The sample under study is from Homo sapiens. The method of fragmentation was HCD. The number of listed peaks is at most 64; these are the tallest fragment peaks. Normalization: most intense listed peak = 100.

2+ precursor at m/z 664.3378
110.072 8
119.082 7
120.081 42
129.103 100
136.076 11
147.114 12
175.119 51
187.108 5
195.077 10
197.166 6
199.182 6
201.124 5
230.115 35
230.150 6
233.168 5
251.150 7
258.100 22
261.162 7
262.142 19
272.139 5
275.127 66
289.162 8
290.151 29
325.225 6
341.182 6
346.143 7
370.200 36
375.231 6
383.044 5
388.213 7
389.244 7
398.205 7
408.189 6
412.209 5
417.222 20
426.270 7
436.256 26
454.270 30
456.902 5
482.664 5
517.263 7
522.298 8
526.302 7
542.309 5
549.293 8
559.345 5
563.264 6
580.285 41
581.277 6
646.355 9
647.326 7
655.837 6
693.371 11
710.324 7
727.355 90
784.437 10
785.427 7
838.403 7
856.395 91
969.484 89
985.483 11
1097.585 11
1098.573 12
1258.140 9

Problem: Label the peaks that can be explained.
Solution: 175.119 -> y1+, 289.162 -> y2+, 417.222 -> y3+, 580.285 -> y4+, 727.355 -> y5+, 856.395 -> y6+, 969.484 -> y7+, 1097.585 -> y8+, 549.293 -> y8++, 272.139 -> y2-NH3+, 563.264 -> y4-NH3+, 710.324 -> y5-NH3+, 341.182 -> b3-H2O+, 454.270 -> b4-H2O+, 230.150 -> int(TK), 120.081 -> Imm-F, 136.076 -> Imm-Y

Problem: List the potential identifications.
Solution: ETKLQ(deam)FYQNR 99%

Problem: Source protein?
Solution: Keratin, type II cuticular Hb3 (KRT83, P78385), residues 140 to 149 (shared; other genes: 2).